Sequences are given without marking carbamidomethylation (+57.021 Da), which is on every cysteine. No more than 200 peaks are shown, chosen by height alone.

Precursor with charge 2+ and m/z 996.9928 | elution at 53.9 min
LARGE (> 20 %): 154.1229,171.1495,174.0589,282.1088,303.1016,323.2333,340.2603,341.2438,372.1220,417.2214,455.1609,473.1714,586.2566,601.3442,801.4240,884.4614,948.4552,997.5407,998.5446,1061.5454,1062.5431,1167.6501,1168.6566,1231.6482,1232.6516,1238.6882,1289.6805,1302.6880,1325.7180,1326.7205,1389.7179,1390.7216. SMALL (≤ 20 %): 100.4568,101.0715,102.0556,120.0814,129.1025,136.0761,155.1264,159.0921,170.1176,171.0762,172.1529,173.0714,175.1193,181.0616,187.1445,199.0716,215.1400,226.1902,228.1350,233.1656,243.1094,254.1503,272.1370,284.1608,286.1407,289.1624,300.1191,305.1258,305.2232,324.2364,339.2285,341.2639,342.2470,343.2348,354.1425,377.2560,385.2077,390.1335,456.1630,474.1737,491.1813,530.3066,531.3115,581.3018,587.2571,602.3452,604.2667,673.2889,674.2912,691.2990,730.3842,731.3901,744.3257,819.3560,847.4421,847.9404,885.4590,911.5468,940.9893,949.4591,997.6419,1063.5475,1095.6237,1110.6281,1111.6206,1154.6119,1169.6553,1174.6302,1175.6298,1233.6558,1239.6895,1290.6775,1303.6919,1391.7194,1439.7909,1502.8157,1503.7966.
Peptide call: (ac)-MESTLSAGIIM(ox)AEALQNR (prob. 0.99)
Monoisotopic mass: 1991.9656 Da; Matched intensity: 65%; Cleavages seen: 17 of 17; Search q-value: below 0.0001; Protein match: Glucose-6-phosphatase 3 (G6pc3, Q6NSQ9); Organism: Mus musculus; Order taken from the database: none
Peaks accounted for:
473.1714: b4-H2O
586.2566: b5-H2O
1167.6501: y11-CH4SO
1231.6482: y11
997.5407: y9-CH4SO
1061.5454: y9
1389.7179: y13
1325.7180: y13-CH4SO
303.1016: b2
1168.6566: y11-CH4SO 13C
601.3442: y5
884.4614: y8-CH4SO
1232.6516: y11 13C
1390.7216: y13 13C
1326.7205: y13-CH4SO 13C
417.2214: y3
372.1220: b3-H2O
948.4552: y8
1238.6882: y12-CH4SO
801.4240: y7
1062.5431: y9 13C
174.0589: b1
1302.6880: y12
998.5446: y9-CH4SO 13C
530.3066: y4
730.3842: y6
673.2889: b6-H2O
819.3560: b8
491.1813: b4
1174.6302: y10
1239.6895: y12-CH4SO 13C
474.1737: b4-H2O 13C
744.3257: b7-H2O
1303.6919: y12 13C
175.1193: y1
289.1624: y2
390.1335: b3
691.2990: b6
102.0556: imm E
604.2667: b5
1169.6553: y11-CH4SO 13C2
587.2571: b5-H2O 13C
1110.6281: y10-CH4SO
1175.6298: y10 13C
731.3901: y6 13C
1233.6558: y11 13C2
602.3452: y5 13C
949.4591: y8 13C
1391.7194: y13 13C2
1063.5475: y9 13C2
885.4590: y8-CH4SO 13C
272.1370: y2-NH3
1502.8157: y14
385.2077: int AEAL
531.3115: y4 13C
101.0715: imm Q
187.1445: int TL-CO
215.1400: int TL
674.2912: b6-H2O 13C
243.1094: int QN

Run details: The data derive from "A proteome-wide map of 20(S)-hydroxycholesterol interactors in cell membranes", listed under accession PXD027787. Sample species: Mus musculus. Protein cleavage by trypsin. MS2 fragmentation method: HCD.